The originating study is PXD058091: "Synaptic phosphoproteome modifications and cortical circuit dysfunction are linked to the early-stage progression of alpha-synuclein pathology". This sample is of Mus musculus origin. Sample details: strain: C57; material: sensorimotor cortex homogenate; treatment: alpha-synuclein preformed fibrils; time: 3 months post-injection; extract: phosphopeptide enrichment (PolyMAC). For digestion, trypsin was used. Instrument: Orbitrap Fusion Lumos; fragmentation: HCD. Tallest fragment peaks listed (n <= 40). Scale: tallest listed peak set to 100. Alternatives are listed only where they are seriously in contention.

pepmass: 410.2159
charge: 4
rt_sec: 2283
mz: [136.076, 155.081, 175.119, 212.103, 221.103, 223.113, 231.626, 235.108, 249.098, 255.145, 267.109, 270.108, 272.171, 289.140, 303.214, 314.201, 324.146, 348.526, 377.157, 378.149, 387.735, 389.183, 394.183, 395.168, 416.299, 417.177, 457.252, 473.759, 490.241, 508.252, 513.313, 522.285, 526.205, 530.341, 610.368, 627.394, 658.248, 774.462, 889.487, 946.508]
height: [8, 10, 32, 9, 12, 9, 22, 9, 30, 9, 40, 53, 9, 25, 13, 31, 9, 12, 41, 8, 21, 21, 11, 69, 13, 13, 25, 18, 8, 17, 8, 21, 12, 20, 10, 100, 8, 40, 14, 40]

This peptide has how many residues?
It contains 14 residues.

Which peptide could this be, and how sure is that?
EHQISPGDFPNLKR [99%]

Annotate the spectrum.
internal-PG (155.081), y1 (175.119), internal-PN (212.103), b2-H2O (249.098), b2 (267.109), internal-PGD (270.108), b5-H2O²⁺ (289.140), y2 (303.214), y5²⁺ (314.201), y9³⁺ (348.526), b3-H2O (377.157), y6²⁺ (387.735), b3 (395.168), y3 (416.299), internal-PGDF (417.177), y8²⁺ (473.759), b4-H2O (490.241), b4 (508.252), y4-NH3 (513.313), y9²⁺ (522.285), y4 (530.341), y5-NH3 (610.368), y5 (627.394), y6 (774.462), y7 (889.487), y8 (946.508)

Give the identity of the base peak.
m/z 627.394 is identified as y5, representing the last 5 residues (PNLKR), charge 1+.

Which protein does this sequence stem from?
EH domain-containing protein 3 (Ehd3, Q9QXY6), residues 345 to 358.

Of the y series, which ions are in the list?
y1, y2, y3, y4, y5, y6, y7, y8 and y9.

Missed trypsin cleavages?
1; cleavage was missed after K13.